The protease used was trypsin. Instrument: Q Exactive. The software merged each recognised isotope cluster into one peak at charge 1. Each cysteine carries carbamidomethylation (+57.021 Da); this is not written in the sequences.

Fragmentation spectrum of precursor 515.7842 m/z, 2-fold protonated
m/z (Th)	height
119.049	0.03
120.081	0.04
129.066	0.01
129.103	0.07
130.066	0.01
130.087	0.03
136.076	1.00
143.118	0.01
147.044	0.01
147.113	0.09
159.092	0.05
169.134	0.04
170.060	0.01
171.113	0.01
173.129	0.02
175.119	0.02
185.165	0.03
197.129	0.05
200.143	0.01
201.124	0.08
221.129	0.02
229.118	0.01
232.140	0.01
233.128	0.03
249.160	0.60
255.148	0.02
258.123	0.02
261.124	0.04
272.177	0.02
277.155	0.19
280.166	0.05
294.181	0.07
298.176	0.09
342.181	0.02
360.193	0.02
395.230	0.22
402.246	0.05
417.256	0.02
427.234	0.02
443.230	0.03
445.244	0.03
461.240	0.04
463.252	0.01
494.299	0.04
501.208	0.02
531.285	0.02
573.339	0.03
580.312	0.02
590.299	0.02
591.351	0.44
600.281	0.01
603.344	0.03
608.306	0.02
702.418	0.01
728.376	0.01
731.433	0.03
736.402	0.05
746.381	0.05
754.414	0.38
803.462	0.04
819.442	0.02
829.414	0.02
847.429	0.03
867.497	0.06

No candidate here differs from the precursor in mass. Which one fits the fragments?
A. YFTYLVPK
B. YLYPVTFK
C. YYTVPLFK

Answer B: YLYPVTFK. The number of matched b and y ions is 2 for A, 8 for B and 3 for C.

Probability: 99%
Matched peaks:
120.081: F immonium
129.103: y1-H2O
130.087: y1-NH3
136.076: Y immonium
147.113: y1
169.134: int(PV-CO)
173.129: int(VT-CO)
197.129: int(PV)
201.124: int(VT)
233.128: int(YP-CO)
249.160: a2
261.124: int(YP)
277.155: b2
280.166: int(PVT-H2O)
294.181: y2
298.176: int(PVT)
360.193: int(YPV)
395.230: y3
445.244: int(PVTF)
461.240: int(YPVT)
494.299: y4
573.339: y5-H2O
591.351: y5
736.402: y6-H2O
754.414: y6
867.497: y7